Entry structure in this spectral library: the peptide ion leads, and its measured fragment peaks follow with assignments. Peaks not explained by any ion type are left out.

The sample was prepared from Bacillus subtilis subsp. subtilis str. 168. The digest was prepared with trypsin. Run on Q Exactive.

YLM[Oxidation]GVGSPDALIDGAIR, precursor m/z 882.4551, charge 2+
136.0756, 45 imm Y
175.1194, 18 y1
205.0655, 13 internal-M[Oxidation]G
249.1599, 18 a2
261.1293, 18 internal-LM[Oxidation]
277.1538, 18 b2
304.1327, 26 internal-M[Oxidation]GV
416.2630, 44 y4
424.1873, 10 b3
481.2079, 7 b4
516.2856, 7 b5-CH4SO
531.2904, 7 y5
828.4969, 12 y8
1040.5758, 57 y10
1184.6198, 100 y12
1340.7174, 28 y14
P(correct): 0.99

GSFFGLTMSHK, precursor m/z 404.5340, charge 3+
110.0714, 6 imm H
117.0662, 9 a2
120.0810, 100 imm F
129.1022, 3 y1-H2O
130.0862, 3 y1-NH3
143.1181, 6 internal-GL-CO
145.0606, 5 b2
147.1128, 2 y1
171.1131, 1 internal-GL
177.1022, 2 y3-H2O++
205.0980, 5 internal-FG
215.1394, 1 internal-LT
225.0984, 6 internal-SH
243.1095, 1 y4-NH3++
266.1616, 3 y2-H2O
267.1487, 16 y2-NH3
274.1193, 2 b3-H2O
284.1702, 6 y2
295.1435, 3 internal-FF
352.1656, 3 internal-FFG
371.2045, 6 y3
502.2445, 5 y4
603.2907, 7 y5
755.3923, 2 y7-H2O
773.3920, 12 y7
P(correct): 0.99